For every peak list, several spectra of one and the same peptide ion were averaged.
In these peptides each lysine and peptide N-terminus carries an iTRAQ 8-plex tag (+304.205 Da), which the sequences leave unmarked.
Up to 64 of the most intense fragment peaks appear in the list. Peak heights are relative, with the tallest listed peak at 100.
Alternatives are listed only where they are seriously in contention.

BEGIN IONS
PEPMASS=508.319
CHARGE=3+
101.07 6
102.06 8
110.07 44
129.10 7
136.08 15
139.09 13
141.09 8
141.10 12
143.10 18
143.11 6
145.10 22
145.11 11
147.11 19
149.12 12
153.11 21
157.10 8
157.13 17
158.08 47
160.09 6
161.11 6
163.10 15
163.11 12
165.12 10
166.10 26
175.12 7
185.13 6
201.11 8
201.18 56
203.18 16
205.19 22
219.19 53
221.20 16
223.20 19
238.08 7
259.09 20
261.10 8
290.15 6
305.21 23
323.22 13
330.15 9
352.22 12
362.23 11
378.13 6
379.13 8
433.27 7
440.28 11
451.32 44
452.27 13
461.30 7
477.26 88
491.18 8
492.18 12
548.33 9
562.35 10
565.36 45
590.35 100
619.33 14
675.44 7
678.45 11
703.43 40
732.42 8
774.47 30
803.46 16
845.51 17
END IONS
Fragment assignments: 305.21 [whole tag]; 362.23 [b1]; 451.32 [y1]; 477.26 [b2]; 548.33 [y2-NH3]; 562.35 [a3]; 565.36 [y2]; 590.35 [b3]; 675.44 [a4]; 678.45 [y3]; 703.43 [b4]; 774.47 [b5]; 845.51 [b6]
Suggested sequence: GDLIAAINK [99%]
Mods: only the fixed ones
Chemical formula: C54[13C]14H119N17[15N]2O19
Share of listed intensity explained: 36%
Backbone bonds with an ion: 8 of 8
Protein: Nitrite reductase (NADH) large subunit (nirB, P08201)
Taxon: Escherichia coli
Stretches of unproven order: none

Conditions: The sample comes from Escherichia coli. Precursor fragmentation: HCD.